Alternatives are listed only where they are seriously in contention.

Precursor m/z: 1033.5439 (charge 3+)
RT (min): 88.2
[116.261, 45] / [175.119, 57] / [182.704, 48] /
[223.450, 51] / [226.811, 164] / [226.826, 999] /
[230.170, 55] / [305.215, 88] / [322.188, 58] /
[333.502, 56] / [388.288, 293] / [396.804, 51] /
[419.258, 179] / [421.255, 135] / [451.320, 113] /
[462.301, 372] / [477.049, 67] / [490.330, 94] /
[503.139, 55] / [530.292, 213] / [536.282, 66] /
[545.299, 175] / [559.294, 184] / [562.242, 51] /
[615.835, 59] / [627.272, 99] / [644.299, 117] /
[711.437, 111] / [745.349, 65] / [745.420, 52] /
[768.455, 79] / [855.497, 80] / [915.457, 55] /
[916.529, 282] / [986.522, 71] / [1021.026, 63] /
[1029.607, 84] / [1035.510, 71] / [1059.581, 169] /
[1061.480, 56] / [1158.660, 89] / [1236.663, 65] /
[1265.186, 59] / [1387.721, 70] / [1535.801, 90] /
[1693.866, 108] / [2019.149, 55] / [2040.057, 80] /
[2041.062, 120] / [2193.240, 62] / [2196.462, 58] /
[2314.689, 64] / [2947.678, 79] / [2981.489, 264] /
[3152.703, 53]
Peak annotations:
  175.119 y1 +R
  322.188 y2 +F
  421.255 y3 +V
  536.282 y4 +D
  916.529 y8
  1029.607 y9 +I
  1158.660 y10 +E
  1387.721 y12 +ND
  915.457 y16++
  2040.057 y18 +PL
  1236.663 y19++ +K(tmtpro)
  1265.186 y20++ +G
  419.258 b1 +(tmtpro)-N
  627.272 b3 +C(triox)G
  1059.581 b4 +K(tmtpro)
  530.292 b4++
  1035.510 b13++
  305.215 tag ion
  2041.062 y18 isotope
Hits:
- (tmtpro)-NC(triox)GK(tmtpro)PLHSAFNDEIPAIVDVFR, 90%
Mods: a TMTpro tag on the N-terminus, trioxidation on C2 and a TMTpro tag on K4
Calculated monoisotopic mass: 3097.6152 Da
Matched intensity: 31%
Backbone bonds with an ion: 13 of 21
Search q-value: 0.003
Residues whose order the peaks leave open: P5-L6, H7-F10, N11-D12, P15-V18

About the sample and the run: Cleaved with trypsin. Instrument used: Orbitrap Fusion Lumos.